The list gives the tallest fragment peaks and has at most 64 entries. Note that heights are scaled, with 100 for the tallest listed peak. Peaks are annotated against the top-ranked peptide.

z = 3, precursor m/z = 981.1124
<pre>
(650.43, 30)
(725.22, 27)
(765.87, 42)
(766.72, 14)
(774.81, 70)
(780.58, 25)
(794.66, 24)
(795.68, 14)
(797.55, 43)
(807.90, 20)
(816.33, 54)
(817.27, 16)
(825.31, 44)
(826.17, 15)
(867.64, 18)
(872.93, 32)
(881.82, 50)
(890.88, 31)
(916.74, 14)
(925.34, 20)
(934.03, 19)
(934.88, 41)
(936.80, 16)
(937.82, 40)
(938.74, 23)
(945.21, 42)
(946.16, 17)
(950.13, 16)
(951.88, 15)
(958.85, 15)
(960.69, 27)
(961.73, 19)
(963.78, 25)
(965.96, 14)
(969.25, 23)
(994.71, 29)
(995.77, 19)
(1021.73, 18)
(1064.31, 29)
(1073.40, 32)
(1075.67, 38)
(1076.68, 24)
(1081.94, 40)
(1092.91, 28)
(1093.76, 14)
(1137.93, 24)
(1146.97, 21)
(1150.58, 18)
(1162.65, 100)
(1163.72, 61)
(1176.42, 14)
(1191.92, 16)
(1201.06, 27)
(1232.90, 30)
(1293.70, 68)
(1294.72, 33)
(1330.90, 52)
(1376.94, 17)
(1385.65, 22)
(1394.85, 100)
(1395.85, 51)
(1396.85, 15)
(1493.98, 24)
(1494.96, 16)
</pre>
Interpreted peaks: 650.43: y6, 797.55: y7 +F, 960.69: y8 +Y, 1075.67: y9 +D, 1162.65: y10 +S, 1293.70: y11 +M, 1394.85: y12 +T, 1081.94: y20²⁺, 780.58: b8, 725.22: b15²⁺, 774.81: b16²⁺ +V, 825.31: b17²⁺ +T, 890.88: b18²⁺ +M, 934.03: b19²⁺ +S, 1073.40: b21²⁺ +DY, 1146.97: b22²⁺ +F, 1232.90: b24²⁺ +GD, 916.74: b10-H2O, 881.82: b18-H2O²⁺, 925.34: b19-H2O²⁺, 1064.31: b21-H2O²⁺, 1137.93: b22-H2O²⁺, 961.73: y8 isotope, 1076.68: y9 isotope, 1163.72: y10 isotope, 1294.72: y11 isotope, 1395.85: y12 isotope
Rank 1: ATGQALTHPGGLDTQVTMSDYFGDSEDK
Confidence: probable
Modified residues: none
Elemental formula: C124H189N33O48S
Calculated monoisotopic mass: 2940.3083 Da
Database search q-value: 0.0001
Residues the ladder does not order: A1-H8, P9-Q15, G23-D24, S25-K28

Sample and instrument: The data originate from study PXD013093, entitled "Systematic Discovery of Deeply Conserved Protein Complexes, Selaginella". The analysed material came from Selaginella moellendorffii. The proteins were cleaved with trypsin. Analysis was carried out on Orbitrap Fusion Lumos. Fragment masses are of low resolution, good to about 0.5 m/z.